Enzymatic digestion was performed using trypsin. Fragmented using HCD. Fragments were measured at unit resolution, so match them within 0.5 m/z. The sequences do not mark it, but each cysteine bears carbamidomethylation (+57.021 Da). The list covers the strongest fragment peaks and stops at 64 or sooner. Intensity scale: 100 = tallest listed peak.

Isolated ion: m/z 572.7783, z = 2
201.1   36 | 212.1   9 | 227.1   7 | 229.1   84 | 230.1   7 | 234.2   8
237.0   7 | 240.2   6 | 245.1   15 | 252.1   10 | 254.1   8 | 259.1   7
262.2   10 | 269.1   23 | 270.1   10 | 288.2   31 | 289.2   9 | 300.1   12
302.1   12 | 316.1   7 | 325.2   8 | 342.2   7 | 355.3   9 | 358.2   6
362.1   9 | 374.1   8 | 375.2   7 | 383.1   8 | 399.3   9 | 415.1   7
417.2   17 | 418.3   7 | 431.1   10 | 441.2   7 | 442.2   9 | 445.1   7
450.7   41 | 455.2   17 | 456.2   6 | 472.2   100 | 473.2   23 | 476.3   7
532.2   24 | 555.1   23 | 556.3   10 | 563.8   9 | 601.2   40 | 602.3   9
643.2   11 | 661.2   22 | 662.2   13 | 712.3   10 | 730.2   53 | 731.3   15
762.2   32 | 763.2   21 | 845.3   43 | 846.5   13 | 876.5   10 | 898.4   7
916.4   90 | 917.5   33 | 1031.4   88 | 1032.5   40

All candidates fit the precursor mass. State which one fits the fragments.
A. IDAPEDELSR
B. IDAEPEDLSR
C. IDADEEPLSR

Answer: C, IDADEEPLSR.

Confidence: confident
Assignments:
| m/z | ion |
|---|---|
| 201.1 | a(2) |
| 229.1 | b(2) |
| 245.1 | y(2)-NH3 |
| 262.2 | y(2) |
| 300.1 | b(3) |
| 358.2 | y(3)-NH3 |
| 375.2 | y(3) |
| 415.1 | b(4) |
| 455.2 | y(4)-NH3 |
| 456.2 | y(4)-NH3 13C |
| 472.2 | y(4) |
| 473.2 | y(4) 13C |
| 563.8 | precursor-H2O++ |
| 601.2 | y(5) |
| 602.3 | y(5) 13C |
| 712.3 | y(6)-H2O |
| 730.2 | y(6) |
| 731.3 | y(6) 13C |
| 845.3 | y(7) |
| 898.4 | y(8)-H2O |
| 916.4 | y(8) |
| 917.5 | y(8) 13C |
| 1031.4 | y(9) |
| 1032.5 | y(9) 13C |